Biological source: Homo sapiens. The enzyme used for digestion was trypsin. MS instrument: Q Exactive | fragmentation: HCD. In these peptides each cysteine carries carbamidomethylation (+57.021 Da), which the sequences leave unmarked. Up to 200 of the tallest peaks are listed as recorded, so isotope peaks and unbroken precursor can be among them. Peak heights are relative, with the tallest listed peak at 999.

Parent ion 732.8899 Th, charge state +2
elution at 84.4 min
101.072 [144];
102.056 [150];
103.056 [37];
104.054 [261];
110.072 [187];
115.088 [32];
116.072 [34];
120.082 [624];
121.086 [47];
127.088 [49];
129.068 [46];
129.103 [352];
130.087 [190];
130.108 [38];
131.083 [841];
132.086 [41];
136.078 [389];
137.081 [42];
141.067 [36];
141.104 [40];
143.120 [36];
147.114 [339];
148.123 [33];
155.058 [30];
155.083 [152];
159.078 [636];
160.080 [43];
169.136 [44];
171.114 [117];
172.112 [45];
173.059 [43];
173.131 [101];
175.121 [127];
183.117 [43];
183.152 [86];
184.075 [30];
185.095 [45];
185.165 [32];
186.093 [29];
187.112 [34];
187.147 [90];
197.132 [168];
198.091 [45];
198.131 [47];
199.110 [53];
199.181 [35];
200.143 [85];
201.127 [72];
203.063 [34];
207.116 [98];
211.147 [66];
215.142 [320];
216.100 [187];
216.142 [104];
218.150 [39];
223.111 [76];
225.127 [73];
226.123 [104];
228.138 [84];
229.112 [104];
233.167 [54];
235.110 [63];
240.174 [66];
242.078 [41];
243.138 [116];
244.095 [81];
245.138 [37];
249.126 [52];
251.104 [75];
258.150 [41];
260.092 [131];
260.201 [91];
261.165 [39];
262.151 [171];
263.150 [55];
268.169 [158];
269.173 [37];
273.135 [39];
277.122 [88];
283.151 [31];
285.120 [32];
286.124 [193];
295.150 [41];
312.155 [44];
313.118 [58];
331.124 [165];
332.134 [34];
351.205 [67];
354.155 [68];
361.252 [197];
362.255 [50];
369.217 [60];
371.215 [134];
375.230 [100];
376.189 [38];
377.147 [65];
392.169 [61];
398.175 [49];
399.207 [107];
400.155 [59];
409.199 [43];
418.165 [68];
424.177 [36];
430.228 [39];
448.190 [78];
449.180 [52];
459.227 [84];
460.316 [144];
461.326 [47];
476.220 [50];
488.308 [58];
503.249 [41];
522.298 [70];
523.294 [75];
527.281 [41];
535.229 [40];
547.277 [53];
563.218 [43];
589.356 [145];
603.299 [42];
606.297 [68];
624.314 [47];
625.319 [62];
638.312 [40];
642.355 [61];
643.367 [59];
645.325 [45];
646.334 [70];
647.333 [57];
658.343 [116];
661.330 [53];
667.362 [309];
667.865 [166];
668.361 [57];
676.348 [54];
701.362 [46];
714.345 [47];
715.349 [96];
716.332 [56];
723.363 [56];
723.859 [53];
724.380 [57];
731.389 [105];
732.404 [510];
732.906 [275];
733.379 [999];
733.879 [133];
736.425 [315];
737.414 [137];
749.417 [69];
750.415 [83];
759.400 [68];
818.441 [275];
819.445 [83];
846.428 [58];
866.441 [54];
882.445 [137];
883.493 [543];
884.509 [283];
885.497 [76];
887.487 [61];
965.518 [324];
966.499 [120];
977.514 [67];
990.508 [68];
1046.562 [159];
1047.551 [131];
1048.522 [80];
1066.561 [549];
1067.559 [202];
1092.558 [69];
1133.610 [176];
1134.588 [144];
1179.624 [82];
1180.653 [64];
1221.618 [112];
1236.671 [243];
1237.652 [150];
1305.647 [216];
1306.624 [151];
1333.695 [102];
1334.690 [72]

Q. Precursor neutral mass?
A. Computed: 1463.765 Da. Method: (m/z − 1.00728) × 2.

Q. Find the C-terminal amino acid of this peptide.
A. R = arginine.

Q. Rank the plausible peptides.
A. MPGLTFSNELISR
Assignment confidence: 99%

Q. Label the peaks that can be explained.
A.
102.056  imm. E
104.054  imm. M
120.082  imm. F
121.086  imm. F isotope
175.121  y1
262.151  y2
268.169  internal-PGL
269.173  internal-PGL isotope
286.124  b3
313.118  internal-SNE-18
331.124  internal-SNE
369.217  internal-PGLT
371.215  a4
375.230  y3
399.207  b4
658.343  y12-18^2
667.362  y12^2
667.865  y12^2 isotope
668.361  y12^2 2nd isotope
724.380  parent-17^2
818.441  y7
819.445  y7 isotope
965.518  y8
1048.522  y9-18
1066.561  y9
1067.559  y9 isotope
1179.624  y10
1236.671  y11
1333.695  y12
1334.690  y12 isotope

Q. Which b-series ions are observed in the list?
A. b3 and b4.

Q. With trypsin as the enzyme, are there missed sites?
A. Missed sites: 0.

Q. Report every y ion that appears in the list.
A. y1, y2, y3, y7, y8, y9, y10, y11 and y12.